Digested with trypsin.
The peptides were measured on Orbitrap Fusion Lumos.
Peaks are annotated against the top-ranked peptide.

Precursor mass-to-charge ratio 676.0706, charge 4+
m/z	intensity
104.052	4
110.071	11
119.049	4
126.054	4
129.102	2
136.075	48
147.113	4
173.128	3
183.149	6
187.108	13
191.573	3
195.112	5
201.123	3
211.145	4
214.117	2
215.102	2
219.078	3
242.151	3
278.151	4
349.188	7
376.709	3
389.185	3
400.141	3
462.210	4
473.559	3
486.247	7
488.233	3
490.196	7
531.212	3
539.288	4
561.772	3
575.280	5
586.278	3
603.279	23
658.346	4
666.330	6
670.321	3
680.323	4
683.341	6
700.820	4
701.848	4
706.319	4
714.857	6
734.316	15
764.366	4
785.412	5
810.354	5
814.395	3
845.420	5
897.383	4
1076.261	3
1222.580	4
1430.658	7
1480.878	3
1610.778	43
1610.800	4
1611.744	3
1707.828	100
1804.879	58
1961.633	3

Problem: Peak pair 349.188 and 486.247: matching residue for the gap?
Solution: A gap of 137.059 fits histidine (H), residue mass 137.059.

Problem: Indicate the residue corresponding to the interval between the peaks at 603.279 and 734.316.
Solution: The gap comes to 131.037. The residue that fits is methionine (M), residue mass 131.040.

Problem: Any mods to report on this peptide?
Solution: Reportable modification: yes; oxidation on M3.

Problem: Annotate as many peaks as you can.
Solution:
147.113: y1
278.151: y2
349.188: y3
486.247: y4
785.412: y6
561.772: y9++
700.820: y11++
1610.778: y13
1707.828: y14
1804.879: y15
215.102: b2
490.196: b5
603.279: b6
734.316: b7
897.383: b8
129.102: y1-H2O
845.420: y14-H2O++
670.321: b7-CH4SO
187.108: a2
575.280: a6
183.149: int PL-CO
195.112: int PP
211.145: int PL
219.078: int M[+15.9949]A
242.151: int AGL
389.185: int M[+15.9949]AGL
683.341: int PPPLYD
104.052: M immonium
110.071: H immonium
136.075: Y immonium

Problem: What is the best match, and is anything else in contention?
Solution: DVM[+15.9949]AGLMYPPPLYDAHELWHAMK, very high

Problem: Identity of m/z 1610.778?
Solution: Identity of m/z 1610.778: y13 - the last 13 residues (PLYDAHELWHAMK), charge 1+.

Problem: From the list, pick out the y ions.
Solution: y1, y2, y3, y4, y6, y9, y11, y13, y14 and y15.